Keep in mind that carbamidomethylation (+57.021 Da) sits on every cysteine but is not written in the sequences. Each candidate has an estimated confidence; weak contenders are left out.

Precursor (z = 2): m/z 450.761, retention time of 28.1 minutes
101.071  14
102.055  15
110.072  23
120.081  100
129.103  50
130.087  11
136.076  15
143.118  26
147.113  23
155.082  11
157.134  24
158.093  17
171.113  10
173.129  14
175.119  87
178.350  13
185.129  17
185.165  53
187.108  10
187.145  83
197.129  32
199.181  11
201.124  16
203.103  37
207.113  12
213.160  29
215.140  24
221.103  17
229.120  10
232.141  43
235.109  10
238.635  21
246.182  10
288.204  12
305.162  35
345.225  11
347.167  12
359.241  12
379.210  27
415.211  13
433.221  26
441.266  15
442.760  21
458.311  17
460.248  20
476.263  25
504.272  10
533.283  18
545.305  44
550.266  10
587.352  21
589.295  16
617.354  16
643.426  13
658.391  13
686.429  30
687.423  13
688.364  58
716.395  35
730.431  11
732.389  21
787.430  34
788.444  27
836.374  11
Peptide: LAEELGLR
Certainty: very high
Modifications: none; Elemental formula: C39H69N11O13; Theoretical neutral mass: 899.5076 Da; Bond coverage: 7 of 7; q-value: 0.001; Order taken from the database: none
Identified fragments:
ion	m/z
y1	175.119
y2	288.204
y3	345.225
y4	458.311
y5	587.352
y6	716.395
y7	787.430
b2	185.129
y1-NH3	158.093
a2	157.134
imm. E	102.055

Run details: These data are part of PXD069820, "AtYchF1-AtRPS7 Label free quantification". Origin (species): Arabidopsis thaliana. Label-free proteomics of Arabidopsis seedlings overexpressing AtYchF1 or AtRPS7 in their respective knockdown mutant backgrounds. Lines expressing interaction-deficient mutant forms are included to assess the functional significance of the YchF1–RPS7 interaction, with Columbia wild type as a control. Recorded for this sample: material: whole seedlings; time: 11 days old. For digestion, trypsin was used. Note that the data were acquired on Orbitrap Fusion Lumos with HCD fragmentation.